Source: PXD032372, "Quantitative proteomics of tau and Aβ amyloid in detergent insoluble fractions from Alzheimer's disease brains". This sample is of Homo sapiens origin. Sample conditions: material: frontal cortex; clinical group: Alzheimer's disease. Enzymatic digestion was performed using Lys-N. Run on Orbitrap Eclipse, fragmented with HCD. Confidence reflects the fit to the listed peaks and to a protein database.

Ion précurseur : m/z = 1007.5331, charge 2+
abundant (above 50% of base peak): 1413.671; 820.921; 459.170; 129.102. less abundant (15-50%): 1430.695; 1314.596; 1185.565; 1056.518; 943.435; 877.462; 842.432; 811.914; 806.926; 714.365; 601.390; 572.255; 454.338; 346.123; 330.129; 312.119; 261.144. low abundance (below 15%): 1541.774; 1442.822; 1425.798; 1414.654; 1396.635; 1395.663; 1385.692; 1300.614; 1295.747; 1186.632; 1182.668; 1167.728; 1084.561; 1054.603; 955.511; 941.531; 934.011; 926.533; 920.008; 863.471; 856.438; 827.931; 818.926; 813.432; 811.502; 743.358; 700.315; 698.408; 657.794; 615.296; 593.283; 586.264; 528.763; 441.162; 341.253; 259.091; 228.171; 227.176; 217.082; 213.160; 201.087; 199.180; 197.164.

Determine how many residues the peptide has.
The peptide has 17 residues.

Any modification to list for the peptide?
Yes, this peptide has acetylation on the N-terminus.

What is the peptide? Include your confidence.
(+42.01)-ASEELQKDLEEVKVLLE (confidence 99%)

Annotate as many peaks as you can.
199.180 → int. LL-CO
201.087 → b2
213.160 → int. VL
217.082 → int. SE
227.176 → int. LL
228.171 → int. VK
259.091 → int. EE
261.144 → y2
312.119 → b3-H2O
330.129 → b3
341.253 → int. KVL
346.123 → int. SEE
441.162 → b4-H2O
454.338 → int. KVLL
459.170 → b4
528.763 → b9²⁺
572.255 → b5
593.283 → b10²⁺
601.390 → y5
700.315 → b6
811.914 → b14-H2O²⁺
820.921 → b14²⁺
877.462 → b15²⁺
934.011 → b16²⁺
943.435 → b8
1054.603 → y9-NH3
1056.518 → b9
1185.565 → b10
1314.596 → b11
1395.663 → b12-H2O
1396.635 → b12-NH3
1413.671 → b12
1541.774 → b13

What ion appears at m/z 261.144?
m/z 261.144 is identified as y2, representing the last 2 residues (LE), charge 1+.